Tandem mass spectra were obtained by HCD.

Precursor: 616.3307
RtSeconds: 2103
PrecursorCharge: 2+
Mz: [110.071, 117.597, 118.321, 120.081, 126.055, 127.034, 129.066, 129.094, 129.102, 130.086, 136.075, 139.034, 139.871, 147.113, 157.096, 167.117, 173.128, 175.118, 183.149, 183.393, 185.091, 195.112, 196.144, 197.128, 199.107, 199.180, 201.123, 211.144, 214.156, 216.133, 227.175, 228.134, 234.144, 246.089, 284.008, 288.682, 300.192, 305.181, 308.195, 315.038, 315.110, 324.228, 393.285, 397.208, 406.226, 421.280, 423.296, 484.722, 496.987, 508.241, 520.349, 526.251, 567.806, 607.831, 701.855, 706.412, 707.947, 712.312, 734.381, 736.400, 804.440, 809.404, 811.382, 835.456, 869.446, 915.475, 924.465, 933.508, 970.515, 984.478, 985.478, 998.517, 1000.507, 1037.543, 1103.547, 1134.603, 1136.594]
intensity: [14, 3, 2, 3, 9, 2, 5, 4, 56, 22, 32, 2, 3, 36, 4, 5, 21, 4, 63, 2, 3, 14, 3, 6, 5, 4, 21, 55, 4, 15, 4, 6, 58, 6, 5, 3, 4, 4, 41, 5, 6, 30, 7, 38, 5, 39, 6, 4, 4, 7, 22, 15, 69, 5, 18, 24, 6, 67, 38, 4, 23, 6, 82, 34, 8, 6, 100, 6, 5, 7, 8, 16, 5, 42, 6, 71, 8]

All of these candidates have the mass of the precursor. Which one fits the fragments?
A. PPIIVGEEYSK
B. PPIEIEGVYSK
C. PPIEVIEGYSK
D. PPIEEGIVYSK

Which one? A, PPIIVGEEYSK. In terms of matched b and y ions, the counts are 17 for A, 12 for B, 11 for C and 13 for D.

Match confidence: 99%
Interpreted peaks: 924.465 = y8+, 811.382 = y7+, 1134.603 = y10+, 567.806 = y10++, 712.312 = y6+, 183.149 = int(PI-CO), 234.144 = y2+, 129.102 = y1-H2O+, 211.144 = int(PI), 1037.543 = y9+, 308.195 = b3+, 421.280 = b4+, 397.208 = y3+, 147.113 = y1+, 835.456 = b8+, 136.075 = imm Y, 324.228 = int(PII), 706.412 = b7+, 520.349 = b5+, 130.086 = y1-NH3+, 998.517 = b9+, 526.251 = y4+, 216.133 = y2-H2O+, 195.112 = b2+, 508.241 = y4-H2O+, 393.285 = a4+, 423.296 = int(PIIV), 167.117 = a2+, 199.180 = int(II-CO), 157.096 = int(VG), 227.175 = int(II)